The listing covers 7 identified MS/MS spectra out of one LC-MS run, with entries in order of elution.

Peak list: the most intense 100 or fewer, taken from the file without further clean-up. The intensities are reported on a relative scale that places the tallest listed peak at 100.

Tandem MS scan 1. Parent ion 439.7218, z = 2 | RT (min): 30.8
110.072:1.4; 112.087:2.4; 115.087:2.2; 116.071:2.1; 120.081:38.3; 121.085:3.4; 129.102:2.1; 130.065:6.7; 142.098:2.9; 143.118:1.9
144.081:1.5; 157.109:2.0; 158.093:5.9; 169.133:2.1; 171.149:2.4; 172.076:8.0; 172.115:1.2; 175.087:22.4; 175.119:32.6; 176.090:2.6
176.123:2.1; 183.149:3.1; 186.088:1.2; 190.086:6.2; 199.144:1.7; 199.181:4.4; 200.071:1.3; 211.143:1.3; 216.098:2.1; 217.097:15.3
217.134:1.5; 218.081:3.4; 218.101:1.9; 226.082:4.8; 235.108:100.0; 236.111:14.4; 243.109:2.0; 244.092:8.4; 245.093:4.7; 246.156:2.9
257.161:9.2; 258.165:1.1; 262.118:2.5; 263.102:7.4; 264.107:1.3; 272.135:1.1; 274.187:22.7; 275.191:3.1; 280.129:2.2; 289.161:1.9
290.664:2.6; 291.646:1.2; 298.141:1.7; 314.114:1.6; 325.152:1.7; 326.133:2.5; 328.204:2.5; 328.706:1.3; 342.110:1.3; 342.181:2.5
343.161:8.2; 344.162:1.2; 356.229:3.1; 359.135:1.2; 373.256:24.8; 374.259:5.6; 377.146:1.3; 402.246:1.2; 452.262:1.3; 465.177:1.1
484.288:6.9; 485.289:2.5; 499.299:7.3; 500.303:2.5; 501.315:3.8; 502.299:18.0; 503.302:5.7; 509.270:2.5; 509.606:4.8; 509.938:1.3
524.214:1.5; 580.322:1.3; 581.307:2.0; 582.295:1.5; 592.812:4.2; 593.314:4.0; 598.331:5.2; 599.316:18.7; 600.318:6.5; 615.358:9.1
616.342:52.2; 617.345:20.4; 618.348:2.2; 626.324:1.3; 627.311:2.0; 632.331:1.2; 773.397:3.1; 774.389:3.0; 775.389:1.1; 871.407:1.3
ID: DFNQ(deam)VVR (confidence 99%)
Mods: deamidation on Q4 | Precursor mass error: -0.4 ppm | Order not shown by the fragments: D1-F2
Fragment matches: 112.087 = imm(R-NH3); 120.081 = imm(F); 121.085 = imm(F) M+1; 157.109 = y1-H2O; 158.093 = y1-NH3; 171.149 = internal VV-CO; 175.119 = y1; 176.123 = y1 M+1; 199.144 = internal VV; 216.098 = internal NQ(deam)-CO; 235.108 = a2; 236.111 = a2 M+1; 244.092 = internal NQ(deam); 245.093 = b2-H2O; 257.161 = y2-NH3; 258.165 = y2-NH3 M+1; 262.118 = internal FN; 263.102 = b2; 264.107 = b2 M+1; 274.187 = y2; 275.191 = y2 M+1; 343.161 = internal NQ(deam)V; 344.162 = internal NQ(deam)V M+1; 356.229 = y3-NH3; 359.135 = b3-H2O; 373.256 = y3; 374.259 = y3 M+1; 377.146 = b3; 484.288 = y4-H2O; 485.289 = y4-H2O M+1; 502.299 = y4; 503.302 = y4 M+1; 599.316 = y5-NH3; 600.318 = y5-NH3 M+1; 616.342 = y5; 617.345 = y5 M+1; 618.348 = y5 M+2

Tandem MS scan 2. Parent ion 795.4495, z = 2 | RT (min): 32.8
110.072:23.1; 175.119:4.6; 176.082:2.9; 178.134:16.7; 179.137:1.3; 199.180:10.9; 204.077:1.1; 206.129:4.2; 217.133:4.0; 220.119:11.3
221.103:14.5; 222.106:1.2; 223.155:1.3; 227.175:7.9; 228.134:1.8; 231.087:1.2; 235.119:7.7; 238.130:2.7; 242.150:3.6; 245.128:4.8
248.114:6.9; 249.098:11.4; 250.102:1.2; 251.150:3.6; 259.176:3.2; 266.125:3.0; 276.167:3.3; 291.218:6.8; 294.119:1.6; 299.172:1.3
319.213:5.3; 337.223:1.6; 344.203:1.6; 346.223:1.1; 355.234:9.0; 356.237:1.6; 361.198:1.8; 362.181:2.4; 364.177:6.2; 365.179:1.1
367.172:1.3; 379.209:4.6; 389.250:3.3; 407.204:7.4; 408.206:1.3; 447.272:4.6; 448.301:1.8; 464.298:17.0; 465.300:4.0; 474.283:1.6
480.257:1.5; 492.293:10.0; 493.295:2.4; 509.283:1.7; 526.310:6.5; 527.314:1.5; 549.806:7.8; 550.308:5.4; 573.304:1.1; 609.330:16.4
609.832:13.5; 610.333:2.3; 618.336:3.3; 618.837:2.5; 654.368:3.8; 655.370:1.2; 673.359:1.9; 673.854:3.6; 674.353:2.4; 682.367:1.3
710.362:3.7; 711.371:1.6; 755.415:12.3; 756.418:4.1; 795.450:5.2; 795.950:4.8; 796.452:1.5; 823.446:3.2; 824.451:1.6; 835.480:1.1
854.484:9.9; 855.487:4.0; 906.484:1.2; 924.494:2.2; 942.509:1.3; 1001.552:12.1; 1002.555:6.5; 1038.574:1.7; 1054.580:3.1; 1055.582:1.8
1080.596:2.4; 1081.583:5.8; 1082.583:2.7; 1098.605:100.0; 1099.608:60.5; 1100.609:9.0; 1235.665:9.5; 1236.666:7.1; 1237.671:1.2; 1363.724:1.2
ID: LLQHPFVTQHLTR (confidence 99%)
Mods: none | Precursor mass error: +0.4 ppm | Order not shown by the fragments: none
Fragment matches: 110.072 = imm(H); 175.119 = y1; 199.180 = a2; 217.133 = internal PF-CO; 223.155 = internal HL-CO; 227.175 = b2; 235.119 = internal HP; 238.130 = internal QH-CO; 242.150 = internal LQ; 245.128 = internal PF; 251.150 = internal HL; 266.125 = internal QH; 276.167 = y2; 337.223 = b3-H2O; 355.234 = b3; 356.237 = b3 M+1; 367.172 = internal TQH; 379.209 = internal LQH; 389.250 = y3; 464.298 = a4; 465.300 = a4 M+1; 474.283 = b4-H2O; 480.257 = internal TQHL; 492.293 = b4; 493.295 = b4 M+1; 509.283 = y4-NH3; 526.310 = y4; 527.314 = y4 M+1; 549.806 = y9(2+); 550.308 = y9(2+) M+1; 573.304 = internal PFVTQ; 609.330 = y10-H2O(2+); 609.832 = y10-H2O(2+) M+1; 610.333 = y10-H2O(2+) M+2; 618.336 = y10(2+); 618.837 = y10(2+) M+1; 654.368 = y5; 655.370 = y5 M+1; 673.359 = y11-H2O(2+); 673.854 = y11-NH3(2+); 674.353 = y11-NH3(2+) M+1; 682.367 = y11(2+); 710.362 = internal PFVTQH; 711.371 = internal PFVTQH M+1; 755.415 = y6; 756.418 = y6 M+1; 795.450 = precursor(2+); 795.950 = precursor(2+) M+1; 796.452 = precursor(2+) M+2; 835.480 = b7; 854.484 = y7; 855.487 = y7 M+1; 1001.552 = y8; 1002.555 = y8 M+1; 1080.596 = y9-H2O; 1081.583 = y9-NH3; 1082.583 = y9-NH3 M+1; 1098.605 = y9; 1099.608 = y9 M+1; 1100.609 = y9 M+2; 1235.665 = y10; 1236.666 = y10 M+1; 1237.671 = y10 M+2; 1363.724 = y11

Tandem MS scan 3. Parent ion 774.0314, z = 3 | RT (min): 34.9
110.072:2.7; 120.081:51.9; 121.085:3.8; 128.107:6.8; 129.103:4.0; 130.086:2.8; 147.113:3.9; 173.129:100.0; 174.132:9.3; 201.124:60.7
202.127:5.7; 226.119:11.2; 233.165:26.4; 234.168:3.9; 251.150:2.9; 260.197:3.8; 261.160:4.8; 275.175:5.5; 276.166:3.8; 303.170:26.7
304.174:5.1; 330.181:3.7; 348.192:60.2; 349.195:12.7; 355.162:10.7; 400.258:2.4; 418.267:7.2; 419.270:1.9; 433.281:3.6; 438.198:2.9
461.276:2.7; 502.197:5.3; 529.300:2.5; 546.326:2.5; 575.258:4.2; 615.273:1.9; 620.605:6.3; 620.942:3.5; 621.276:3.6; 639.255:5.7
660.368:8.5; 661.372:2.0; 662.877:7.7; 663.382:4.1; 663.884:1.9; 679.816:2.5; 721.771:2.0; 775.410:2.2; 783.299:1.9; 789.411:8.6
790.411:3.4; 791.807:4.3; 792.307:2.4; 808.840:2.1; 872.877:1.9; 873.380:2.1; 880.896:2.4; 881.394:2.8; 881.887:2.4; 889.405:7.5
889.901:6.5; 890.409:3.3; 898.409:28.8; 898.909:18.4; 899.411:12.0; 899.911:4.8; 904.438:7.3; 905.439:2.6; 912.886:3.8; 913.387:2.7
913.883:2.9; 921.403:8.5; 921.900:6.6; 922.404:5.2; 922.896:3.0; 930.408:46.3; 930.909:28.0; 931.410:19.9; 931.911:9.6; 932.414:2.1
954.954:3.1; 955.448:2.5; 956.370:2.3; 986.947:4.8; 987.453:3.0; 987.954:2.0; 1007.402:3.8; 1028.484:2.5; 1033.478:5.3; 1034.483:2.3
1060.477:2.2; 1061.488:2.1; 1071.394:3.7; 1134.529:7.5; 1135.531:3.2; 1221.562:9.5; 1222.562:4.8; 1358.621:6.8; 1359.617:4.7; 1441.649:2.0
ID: SIFIPQEM(ox)HSTEDENQGTIK (confidence 99%)
Mods: oxidation on M8 | Precursor mass error: +1.5 ppm | Order not shown by the fragments: S1-I2, P5-M8, G17-T18
Fragment matches: 110.072 = imm(H); 120.081 = imm(F); 121.085 = imm(F) M+1; 129.103 = y1-H2O; 130.086 = y1-NH3; 147.113 = y1; 173.129 = a2; 174.132 = a2 M+1; 201.124 = b2; 202.127 = b2 M+1; 226.119 = internal PQ; 233.165 = internal IF-CO; 234.168 = internal IF-CO M+1; 260.197 = y2; 261.160 = internal IF; 330.181 = b3-H2O; 348.192 = b3; 349.195 = b3 M+1; 355.162 = internal PQE; 400.258 = y4-H2O; 418.267 = y4; 419.270 = y4 M+1; 433.281 = a4; 461.276 = b4; 502.197 = internal PQEM(ox); 529.300 = y5-NH3; 546.326 = y5; 639.255 = internal PQEM(ox)H; 660.368 = y6; 661.372 = y6 M+1; 679.816 = y12(2+); 789.411 = y7; 790.411 = y7 M+1; 808.840 = y14-H2O(2+); 872.877 = y15-H2O(2+); 873.380 = y15-H2O(2+) M+1; 898.409 = y16-CH4SO(2+); 898.909 = y16-CH4SO(2+) M+1; 899.411 = y16-CH4SO(2+) M+2; 899.911 = y16-CH4SO(2+) M+3; 904.438 = y8; 905.439 = y8 M+1; 921.403 = y16-H2O(2+); 921.900 = y16-H2O(2+) M+1; 922.404 = y16-H2O(2+) M+2; 930.408 = y16(2+); 930.909 = y16(2+) M+1; 931.410 = y16(2+) M+2; 931.911 = y16(2+) M+3; 954.954 = y17-CH4SO(2+); 955.448 = y17-CH4SO(2+) M+1; 986.947 = y17(2+); 987.453 = y17(2+) M+1; 987.954 = y17(2+) M+2; 1028.484 = y18-CH4SO(2+); 1033.478 = y9; 1034.483 = y9 M+1; 1060.477 = y18(2+); 1134.529 = y10; 1135.531 = y10 M+1; 1221.562 = y11; 1222.562 = y11 M+1; 1358.621 = y12; 1359.617 = y12 M+1; 1441.649 = y13-CH4SO

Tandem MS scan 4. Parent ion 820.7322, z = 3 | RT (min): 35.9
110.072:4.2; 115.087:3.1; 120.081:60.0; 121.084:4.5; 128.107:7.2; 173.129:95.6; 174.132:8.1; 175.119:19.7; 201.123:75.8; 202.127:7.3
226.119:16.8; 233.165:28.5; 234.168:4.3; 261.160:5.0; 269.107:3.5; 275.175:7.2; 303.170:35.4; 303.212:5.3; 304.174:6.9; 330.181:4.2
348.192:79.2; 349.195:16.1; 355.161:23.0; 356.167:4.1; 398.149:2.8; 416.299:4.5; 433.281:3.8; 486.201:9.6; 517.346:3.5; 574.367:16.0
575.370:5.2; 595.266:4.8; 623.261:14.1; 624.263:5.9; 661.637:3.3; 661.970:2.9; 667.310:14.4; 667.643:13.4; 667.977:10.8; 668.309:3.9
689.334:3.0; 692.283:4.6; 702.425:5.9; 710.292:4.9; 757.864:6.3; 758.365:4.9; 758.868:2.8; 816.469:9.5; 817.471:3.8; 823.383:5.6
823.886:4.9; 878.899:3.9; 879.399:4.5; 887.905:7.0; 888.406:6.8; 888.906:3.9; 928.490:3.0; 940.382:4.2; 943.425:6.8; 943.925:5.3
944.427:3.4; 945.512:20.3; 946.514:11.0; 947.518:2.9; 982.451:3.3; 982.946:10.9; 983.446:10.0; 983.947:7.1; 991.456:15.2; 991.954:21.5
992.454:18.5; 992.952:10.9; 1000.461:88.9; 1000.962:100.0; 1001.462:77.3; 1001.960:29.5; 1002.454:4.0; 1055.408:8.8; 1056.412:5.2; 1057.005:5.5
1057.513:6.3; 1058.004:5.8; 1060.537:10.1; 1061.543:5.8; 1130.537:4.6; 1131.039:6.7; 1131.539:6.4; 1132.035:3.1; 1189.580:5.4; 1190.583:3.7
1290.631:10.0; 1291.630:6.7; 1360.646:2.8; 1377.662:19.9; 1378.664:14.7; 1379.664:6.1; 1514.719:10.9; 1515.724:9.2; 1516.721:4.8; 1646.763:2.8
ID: SIFIPQEMHSTEDENQGTIKR (confidence 99%)
Mods: none | Precursor mass error: -0.1 ppm | Order not shown by the fragments: S1-I2, P5-Q6
Fragment matches: 110.072 = imm(H); 120.081 = imm(F); 121.084 = imm(F) M+1; 173.129 = a2; 174.132 = a2 M+1; 175.119 = y1; 201.123 = b2; 202.127 = b2 M+1; 226.119 = internal PQ; 233.165 = internal IF-CO; 234.168 = internal IF-CO M+1; 261.160 = internal IF; 269.107 = internal MH; 303.212 = y2; 330.181 = b3-H2O; 348.192 = b3; 349.195 = b3 M+1; 355.161 = internal PQE; 356.167 = internal PQE M+1; 398.149 = internal EMH; 416.299 = y3; 486.201 = internal PQEM; 517.346 = y4; 574.367 = y5; 575.370 = y5 M+1; 623.261 = internal PQEMH; 624.263 = internal PQEMH M+1; 689.334 = y12(2+); 702.425 = y6; 710.292 = internal PQEMHS; 757.864 = y13(2+); 758.365 = y13(2+) M+1; 758.868 = y13(2+) M+2; 816.469 = y7; 817.471 = y7 M+1; 823.383 = y14(2+); 823.886 = y14(2+) M+1; 878.899 = y15-H2O(2+); 879.399 = y15-H2O(2+) M+1; 887.905 = y15(2+); 888.406 = y15(2+) M+1; 888.906 = y15(2+) M+2; 928.490 = y8-NH3; 943.425 = y16-NH3(2+); 943.925 = y16-NH3(2+) M+1; 944.427 = y16-NH3(2+) M+2; 945.512 = y8; 946.514 = y8 M+1; 947.518 = y8 M+2; 991.456 = y17-H2O(2+); 991.954 = y17-NH3(2+); 992.454 = y17-NH3(2+) M+1; 992.952 = y17-NH3(2+) M+2; 1000.461 = y17(2+); 1000.962 = y17(2+) M+1; 1001.462 = y17(2+) M+2; 1001.960 = y17(2+) M+3; 1057.005 = y18(2+); 1057.513 = y18(2+) M+1; 1060.537 = y9; 1061.543 = y9 M+1; 1130.537 = y19(2+); 1131.039 = y19(2+) M+1; 1131.539 = y19(2+) M+2; 1132.035 = y19(2+) M+3; 1189.580 = y10; 1190.583 = y10 M+1; 1290.631 = y11; 1291.630 = y11 M+1; 1360.646 = y12-NH3; 1377.662 = y12; 1378.664 = y12 M+1; 1379.664 = y12 M+2; 1514.719 = y13; 1515.724 = y13 M+1; 1516.721 = y13 M+2

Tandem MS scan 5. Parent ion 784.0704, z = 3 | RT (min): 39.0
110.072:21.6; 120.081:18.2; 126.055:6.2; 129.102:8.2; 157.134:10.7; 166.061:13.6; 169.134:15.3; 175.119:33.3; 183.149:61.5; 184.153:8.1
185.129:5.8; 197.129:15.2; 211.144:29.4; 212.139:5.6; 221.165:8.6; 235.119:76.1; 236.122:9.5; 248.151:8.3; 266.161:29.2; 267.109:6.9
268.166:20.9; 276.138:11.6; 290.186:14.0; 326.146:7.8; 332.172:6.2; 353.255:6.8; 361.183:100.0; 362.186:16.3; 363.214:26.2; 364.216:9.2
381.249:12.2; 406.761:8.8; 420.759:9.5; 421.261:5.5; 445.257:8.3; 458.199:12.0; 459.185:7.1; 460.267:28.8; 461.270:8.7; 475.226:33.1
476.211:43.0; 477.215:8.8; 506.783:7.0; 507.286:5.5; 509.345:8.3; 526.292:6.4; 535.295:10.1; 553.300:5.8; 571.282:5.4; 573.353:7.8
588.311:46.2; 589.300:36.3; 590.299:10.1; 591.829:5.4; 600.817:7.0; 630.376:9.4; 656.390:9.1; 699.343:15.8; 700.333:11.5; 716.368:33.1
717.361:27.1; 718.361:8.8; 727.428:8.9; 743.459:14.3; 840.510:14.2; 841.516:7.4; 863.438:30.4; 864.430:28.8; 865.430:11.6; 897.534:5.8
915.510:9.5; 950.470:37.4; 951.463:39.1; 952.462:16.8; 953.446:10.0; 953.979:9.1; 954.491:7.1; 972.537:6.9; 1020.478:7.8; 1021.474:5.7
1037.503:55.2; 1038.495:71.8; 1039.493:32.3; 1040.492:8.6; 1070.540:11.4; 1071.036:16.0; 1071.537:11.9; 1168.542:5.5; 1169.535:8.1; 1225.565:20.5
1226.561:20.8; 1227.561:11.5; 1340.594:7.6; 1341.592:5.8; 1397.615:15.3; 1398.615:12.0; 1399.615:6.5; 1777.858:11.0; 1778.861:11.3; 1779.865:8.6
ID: LPPHKPVALGN(deam)GMSSFQLNGER (confidence 99%)
Mods: deamidation on N11 | Precursor mass error: -0.2 ppm | Order not shown by the fragments: L1-P2, P3-H4, P6-A8, G20-E21
Fragment matches: 110.072 = imm(H); 120.081 = imm(F); 157.134 = internal AL-CO; 169.134 = internal PV-CO; 175.119 = y1; 183.149 = a2; 184.153 = a2 M+1; 185.129 = internal AL; 197.129 = internal PV; 211.144 = b2; 235.119 = internal PH; 236.122 = internal PH M+1; 266.161 = internal HK; 268.166 = internal PVA; 290.186 = b3-H2O; 332.172 = internal PPH; 361.183 = y3; 362.186 = y3 M+1; 363.214 = internal PHK; 364.216 = internal PHK M+1; 381.249 = internal PVAL; 420.759 = b8(2+); 421.261 = b8(2+) M+1; 445.257 = b4; 458.199 = y4-NH3; 460.267 = internal PPHK; 461.270 = internal PPHK M+1; 475.226 = y4; 553.300 = internal PVALGN(deam); 571.282 = y5-NH3; 573.353 = b5; 588.311 = y5; 630.376 = internal PHKPVA; 656.390 = internal PPHKPV; 699.343 = y6-NH3; 716.368 = y6; 840.510 = b8; 841.516 = b8 M+1; 863.438 = y7; 950.470 = y8; 1020.478 = y9-NH3; 1021.474 = y9-NH3 M+1; 1037.503 = y9; 1070.540 = y20(2+); 1071.036 = y20(2+) M+1; 1071.537 = y20(2+) M+2; 1168.542 = y10; 1225.565 = y11; 1226.561 = y11 M+1; 1227.561 = y11 M+2; 1340.594 = y12; 1341.592 = y12 M+1; 1397.615 = y13; 1398.615 = y13 M+1; 1399.615 = y13 M+2; 1777.858 = y17; 1778.861 = y17 M+1; 1779.865 = y17 M+2

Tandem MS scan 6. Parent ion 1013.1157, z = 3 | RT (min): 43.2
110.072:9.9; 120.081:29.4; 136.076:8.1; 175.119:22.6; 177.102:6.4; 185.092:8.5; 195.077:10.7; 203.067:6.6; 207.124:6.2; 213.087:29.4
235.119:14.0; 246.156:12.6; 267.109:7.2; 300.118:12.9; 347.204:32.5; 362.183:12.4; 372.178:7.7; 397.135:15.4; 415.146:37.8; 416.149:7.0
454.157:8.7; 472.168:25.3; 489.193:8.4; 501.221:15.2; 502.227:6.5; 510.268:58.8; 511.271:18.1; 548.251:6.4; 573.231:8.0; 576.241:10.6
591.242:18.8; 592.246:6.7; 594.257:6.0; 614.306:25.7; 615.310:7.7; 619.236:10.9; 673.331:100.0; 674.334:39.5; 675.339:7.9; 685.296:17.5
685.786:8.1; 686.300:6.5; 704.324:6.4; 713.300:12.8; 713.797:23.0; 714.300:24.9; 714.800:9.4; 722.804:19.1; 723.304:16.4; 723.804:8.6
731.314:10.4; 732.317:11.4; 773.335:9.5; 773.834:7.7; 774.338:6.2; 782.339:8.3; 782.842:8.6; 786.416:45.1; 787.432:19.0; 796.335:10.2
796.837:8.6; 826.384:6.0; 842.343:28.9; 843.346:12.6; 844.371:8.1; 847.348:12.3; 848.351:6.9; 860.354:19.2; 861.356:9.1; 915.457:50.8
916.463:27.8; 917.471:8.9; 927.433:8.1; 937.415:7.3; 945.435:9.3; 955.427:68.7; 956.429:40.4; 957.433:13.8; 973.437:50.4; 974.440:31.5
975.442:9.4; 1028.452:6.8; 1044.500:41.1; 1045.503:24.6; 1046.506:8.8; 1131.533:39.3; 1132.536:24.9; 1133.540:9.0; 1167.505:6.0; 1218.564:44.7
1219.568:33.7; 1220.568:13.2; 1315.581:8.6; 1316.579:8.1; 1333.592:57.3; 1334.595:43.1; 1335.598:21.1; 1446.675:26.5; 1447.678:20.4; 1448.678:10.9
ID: ETEPHHELPDSDGFLDSSEEIYYTAR (confidence 99%)
Mods: none | Precursor mass error: -0.3 ppm | Order not shown by the fragments: E1-H5, P9-G13
Fragment matches: 110.072 = imm(H); 120.081 = imm(F); 136.076 = imm(Y); 175.119 = y1; 203.067 = internal DS; 207.124 = internal PH-CO; 213.087 = b2-H2O; 235.119 = internal PH; 246.156 = y2; 267.109 = internal HE; 300.118 = internal PDS; 347.204 = y3; 372.178 = internal PHH; 415.146 = internal PDSD; 416.149 = internal PDSD M+1; 472.168 = internal PDSDG; 501.221 = internal EPHH; 502.227 = internal EPHH M+1; 510.268 = y4; 511.271 = y4 M+1; 576.241 = b5-H2O; 594.257 = b5; 614.306 = internal PHHEL; 615.310 = internal PHHEL M+1; 619.236 = internal PDSDGF; 673.331 = y5; 674.334 = y5 M+1; 675.339 = y5 M+2; 713.300 = b6-H2O; 713.797 = b13-H2O(2+); 714.300 = b13-H2O(2+) M+1; 714.800 = b13-H2O(2+) M+2; 722.804 = b13(2+); 723.304 = b13(2+) M+1; 723.804 = b13(2+) M+2; 731.314 = b6; 786.416 = y6; 796.335 = b14(2+); 796.837 = b14(2+) M+1; 842.343 = b7-H2O; 843.346 = b7-H2O M+1; 860.354 = b7; 861.356 = b7 M+1; 915.457 = y7; 916.463 = y7 M+1; 917.471 = y7 M+2; 955.427 = b8-H2O; 956.429 = b8-H2O M+1; 957.433 = b8-H2O M+2; 973.437 = b8; 974.440 = b8 M+1; 975.442 = b8 M+2; 1044.500 = y8; 1045.503 = y8 M+1; 1046.506 = y8 M+2; 1131.533 = y9; 1132.536 = y9 M+1; 1133.540 = y9 M+2; 1167.505 = b10-H2O; 1218.564 = y10; 1219.568 = y10 M+1; 1220.568 = y10 M+2; 1315.581 = y11-H2O; 1316.579 = y11-H2O M+1; 1333.592 = y11; 1334.595 = y11 M+1; 1335.598 = y11 M+2; 1446.675 = y12; 1447.678 = y12 M+1; 1448.678 = y12 M+2

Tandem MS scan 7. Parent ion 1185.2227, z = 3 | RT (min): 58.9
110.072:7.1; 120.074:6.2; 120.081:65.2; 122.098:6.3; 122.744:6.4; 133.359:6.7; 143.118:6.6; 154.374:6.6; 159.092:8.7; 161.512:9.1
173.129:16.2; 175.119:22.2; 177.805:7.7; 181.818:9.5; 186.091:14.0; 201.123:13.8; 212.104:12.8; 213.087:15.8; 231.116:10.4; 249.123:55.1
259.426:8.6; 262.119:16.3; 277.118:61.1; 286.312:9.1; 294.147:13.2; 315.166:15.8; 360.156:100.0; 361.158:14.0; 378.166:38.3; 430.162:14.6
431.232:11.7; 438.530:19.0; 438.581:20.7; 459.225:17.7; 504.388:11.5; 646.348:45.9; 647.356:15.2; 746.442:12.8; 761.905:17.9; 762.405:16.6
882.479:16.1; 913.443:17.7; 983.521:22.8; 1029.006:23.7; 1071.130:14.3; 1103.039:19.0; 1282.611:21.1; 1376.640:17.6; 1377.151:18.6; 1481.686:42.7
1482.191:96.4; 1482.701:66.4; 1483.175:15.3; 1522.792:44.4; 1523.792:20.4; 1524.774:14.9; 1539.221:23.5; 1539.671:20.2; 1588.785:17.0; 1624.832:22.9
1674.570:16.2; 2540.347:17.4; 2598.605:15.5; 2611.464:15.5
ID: FETVNPNSTSSWFTESDTPQTNVTHVTQLER with an M+1 precursor (confidence 85%)
Mods: none | Order not shown by the fragments: F1-E2, V4-N5, P6-E15, S16-T18, P19-V23, H25-V26, T27-E30
Fragment matches: 110.072 = imm(H); 120.081 = imm(F); 159.092 = imm(W); 173.129 = internal TV-CO; 175.119 = y1; 201.123 = internal TV; 212.104 = internal NP; 249.123 = a2; 277.118 = b2; 315.166 = y5-NH3(2+); 360.156 = b3-H2O; 361.158 = b3-H2O M+1; 378.166 = b3; 459.225 = b4-H2O; 646.348 = y5; 647.356 = y5 M+1; 761.905 = y13(2+); 762.405 = y13(2+) M+1; 882.479 = y7; 913.443 = y16(2+); 983.521 = y8; 1481.686 = y26(2+); 1482.191 = y26(2+) M+1; 1482.701 = y26(2+) M+2; 1522.792 = y13; 1523.792 = y13 M+1

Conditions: The specimen is from Homo sapiens. Digestion enzyme: trypsin. Ion dissociation was performed by HCD.